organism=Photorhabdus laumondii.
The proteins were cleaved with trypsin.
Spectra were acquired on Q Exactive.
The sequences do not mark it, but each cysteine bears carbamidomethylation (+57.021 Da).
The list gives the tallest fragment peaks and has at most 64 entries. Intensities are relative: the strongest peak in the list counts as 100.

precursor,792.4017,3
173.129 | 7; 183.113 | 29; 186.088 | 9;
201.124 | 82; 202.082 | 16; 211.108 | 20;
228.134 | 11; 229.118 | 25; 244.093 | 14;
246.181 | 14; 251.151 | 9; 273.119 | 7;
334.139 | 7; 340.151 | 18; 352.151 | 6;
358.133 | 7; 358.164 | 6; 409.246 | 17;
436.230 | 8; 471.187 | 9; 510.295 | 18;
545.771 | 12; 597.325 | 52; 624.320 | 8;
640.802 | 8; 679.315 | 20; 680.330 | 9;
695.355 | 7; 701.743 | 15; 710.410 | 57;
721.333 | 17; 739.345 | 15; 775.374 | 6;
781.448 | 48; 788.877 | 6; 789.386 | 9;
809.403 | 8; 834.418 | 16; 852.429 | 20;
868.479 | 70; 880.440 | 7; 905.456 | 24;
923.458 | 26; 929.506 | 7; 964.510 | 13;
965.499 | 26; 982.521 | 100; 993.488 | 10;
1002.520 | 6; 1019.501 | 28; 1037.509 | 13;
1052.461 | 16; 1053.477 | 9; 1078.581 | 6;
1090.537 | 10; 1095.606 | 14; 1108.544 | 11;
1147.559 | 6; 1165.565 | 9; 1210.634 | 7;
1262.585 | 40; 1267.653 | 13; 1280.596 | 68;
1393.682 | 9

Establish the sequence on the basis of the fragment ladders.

Neutral precursor mass: 2374.183 Da, from m/z 792.4017 at charge 3+.

y series | from C-terminus | start H2O + H+ (19.018):
y2 246.181: +227.163 = maybe K + V; order not shown
y3 409.246: +163.065 = Y
y4 510.295: +101.049 = T
y5 597.325: +87.030 = S
y6 710.410: +113.085 = L/I
y7 781.448: +71.038 = A
y8 868.479: +87.031 = S
y9 982.521: +114.042 = N
y10 1095.606: +113.085 = L/I
y11 1210.634: +115.028 = D
y12 1267.653: +57.019 = G
Spacing between the final y ion and MH+: 1107.54 = an unassigned stretch

The b ions, taken from the N-terminus, build up from a proton (1.007):
b2 229.118: +228.111 = maybe D + L/I, or E + V, or M + P; order not shown
b3 358.164: +129.046 = E
b? 739.345: +381.181 = an unassigned stretch
b? 852.429: +113.084 = L/I
b? 923.458: +71.029 = A
b? 1037.509: +114.051 = N
b? 1108.544: +71.035 = A
b? 1165.565: +57.021 = G
b? 1280.596: +115.031 = D
b? 1393.682: +113.086 = L/I

These steps get as far as <gap 228.111>E<gap 381.181>LANAGDLNSALSTY<gap 227.163>, leaving the gaps open. Leu and Ile weigh the same, so both are written L.

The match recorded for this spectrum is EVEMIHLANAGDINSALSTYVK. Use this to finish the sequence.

EV weighs 228.111, for the gap of 228.111.
MIH weighs 381.183, for the gap of 381.181.
VK weighs 227.163, for the gap of 227.163.
Peptide mass: 2374.184 Da (calculated).

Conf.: very strong
Fragment ions: internal AN 186.088, a2 201.124, internal NS 202.082, b2-H2O 211.108, internal IN 228.134, b2 229.118, internal AGD 244.093, y2 246.181, internal IH 251.151, internal NSA 273.119, internal STY-H2O 334.139, b3-H2O 340.151, internal STY 352.151, internal NAGD 358.133, b3 358.164, y3 409.246, internal HLAN 436.230, b4-H2O 471.187, y4 510.295, b10-H2O^2 545.771, y5 597.325, b12^2 640.802, y6 710.410, b6-H2O 721.333, b6 739.345, y7 781.448, b15-H2O^2 788.877, b15-H2O^2 iso1 789.386, b7-H2O 834.418, b7 852.429, y8 868.479, b8-H2O 905.456, b8 923.458, y9-H2O 964.510, y9-NH3 965.499, y9 982.521, b9-H2O 1019.501, b9 1037.509, y10-NH3 1078.581, b10-H2O 1090.537, y10 1095.606, b10 1108.544, b11-H2O 1147.559, b11 1165.565, y11 1210.634, b12-H2O 1262.585, y12 1267.653, b12 1280.596, b13 1393.682